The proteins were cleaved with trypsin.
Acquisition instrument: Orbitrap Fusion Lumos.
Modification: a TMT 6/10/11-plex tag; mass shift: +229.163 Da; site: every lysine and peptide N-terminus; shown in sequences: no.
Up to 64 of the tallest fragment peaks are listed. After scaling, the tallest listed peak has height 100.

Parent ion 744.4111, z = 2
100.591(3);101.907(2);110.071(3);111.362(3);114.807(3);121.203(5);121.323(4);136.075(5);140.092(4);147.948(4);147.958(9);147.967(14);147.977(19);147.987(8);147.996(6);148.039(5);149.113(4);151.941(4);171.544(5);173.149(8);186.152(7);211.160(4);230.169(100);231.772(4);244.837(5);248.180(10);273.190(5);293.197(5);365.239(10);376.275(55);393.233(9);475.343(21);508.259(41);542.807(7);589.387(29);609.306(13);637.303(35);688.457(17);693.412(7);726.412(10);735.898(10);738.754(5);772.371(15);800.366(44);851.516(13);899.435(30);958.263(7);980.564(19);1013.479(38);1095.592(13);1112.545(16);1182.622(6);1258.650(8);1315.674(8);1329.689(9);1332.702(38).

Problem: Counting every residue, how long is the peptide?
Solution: Peptide length = 8 residues.

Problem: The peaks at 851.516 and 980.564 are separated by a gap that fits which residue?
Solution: The gap comes to 129.048. The residue that fits is glutamate (E), residue mass 129.043.

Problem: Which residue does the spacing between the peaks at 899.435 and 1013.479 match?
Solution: The spacing comes out at 114.044. That corresponds to asparagine (N), residue mass 114.043.

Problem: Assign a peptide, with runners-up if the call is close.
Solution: YDEYVNVK (0.99)

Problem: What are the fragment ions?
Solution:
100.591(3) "unknown";101.907(2) "unknown";110.071(3) "unknown";111.362(3) "unknown";114.807(3) "unknown";121.203(5) "unknown";121.323(4) "unknown";136.075(5) "Y immonium";140.092(4) "unknown";147.948(4) "unknown";147.958(9) "unknown";147.967(14) "unknown";147.977(19) "unknown";147.987(8) "unknown";147.996(6) "unknown";148.039(5) "unknown";149.113(4) "unknown";151.941(4) "unknown";171.544(5) "unknown";173.149(8) "unknown";186.152(7) "unknown";211.160(4) "unknown";230.169(100) "whole tag";231.772(4) "unknown";244.837(5) "unknown";248.180(10) "unknown";273.190(5) "unknown";293.197(5) "unknown";365.239(10) "a1";376.275(55) "y1";393.233(9) "b1";475.343(21) "y2";508.259(41) "b2";542.807(7) "unknown";589.387(29) "y3";609.306(13) "a3";637.303(35) "b3";688.457(17) "y4";693.412(7) "unknown";726.412(10) "unknown";735.898(10) "prec-NH3 2+";738.754(5) "unknown";772.371(15) "a4";800.366(44) "b4";851.516(13) "y5";899.435(30) "b5";958.263(7) "unknown";980.564(19) "y6";1013.479(38) "b6";1095.592(13) "y7";1112.545(16) "b7";1182.622(6) "unknown";1258.650(8) "unknown";1315.674(8) "unknown";1329.689(9) "unknown";1332.702(38) "unknown".

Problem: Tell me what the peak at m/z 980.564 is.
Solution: Peak at m/z 980.564, assigned y6: the last 6 residues (EYVNVK), charge 1+.

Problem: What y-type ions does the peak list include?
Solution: y1, y2, y3, y4, y5, y6 and y7.